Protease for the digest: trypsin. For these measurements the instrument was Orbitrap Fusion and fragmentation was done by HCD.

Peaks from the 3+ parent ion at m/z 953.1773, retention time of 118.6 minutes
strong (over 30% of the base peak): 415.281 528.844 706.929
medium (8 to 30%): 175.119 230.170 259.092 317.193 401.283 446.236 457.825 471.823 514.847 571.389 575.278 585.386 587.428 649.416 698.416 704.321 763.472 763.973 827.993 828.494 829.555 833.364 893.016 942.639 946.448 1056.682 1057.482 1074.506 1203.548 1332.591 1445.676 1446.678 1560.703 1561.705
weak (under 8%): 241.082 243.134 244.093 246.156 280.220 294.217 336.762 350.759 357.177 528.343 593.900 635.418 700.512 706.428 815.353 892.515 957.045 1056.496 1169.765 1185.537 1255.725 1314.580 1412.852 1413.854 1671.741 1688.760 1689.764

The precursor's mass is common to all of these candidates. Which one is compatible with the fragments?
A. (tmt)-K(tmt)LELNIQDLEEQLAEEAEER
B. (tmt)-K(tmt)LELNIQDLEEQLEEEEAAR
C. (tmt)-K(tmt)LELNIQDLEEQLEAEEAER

Candidate B.

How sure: firm
Peak identities: 528.844 -> b5++, 706.929 -> b8++, 415.281 -> b3++, 1056.682 -> b5, 833.364 -> y7, 946.448 -> y8, 585.386 -> b6++, 1203.548 -> y10, 704.321 -> y6, 1332.591 -> y11, 649.416 -> b7++, 471.823 -> b4++, 230.170 -> whole tag, 175.119 -> y1, 829.555 -> b3, 317.193 -> y3, 575.278 -> y5, 1074.506 -> y9, 828.494 -> b10++ iso1, 1446.678 -> y12 iso1, 446.236 -> y4, 1445.676 -> y12, 1561.705 -> y13 iso1, 1560.703 -> y13, 587.428 -> b1, 698.416 -> b8-NH3++, 827.993 -> b10++, 763.973 -> b9++ iso1, 763.472 -> b9++, 1057.482 -> y9-NH3, 942.639 -> b4, 259.092 -> internal EE, 893.016 -> b11++ iso1, 1169.765 -> b6, 241.082 -> internal EE-H2O, 1689.764 -> y14 iso1, 1671.741 -> y14-NH3, 892.515 -> b11++, 700.512 -> b2, 1185.537 -> y10-H2O, 357.177 -> internal ELN, 243.134 -> internal LE, 1413.854 -> b8 iso1, 1412.852 -> b8, 1314.580 -> y11-H2O, 1056.496 -> y9-H2O, 294.217 -> b1++, 815.353 -> y7-H2O, 244.093 -> internal QD, 1688.760 -> y14, 246.156 -> y2, 350.759 -> b2++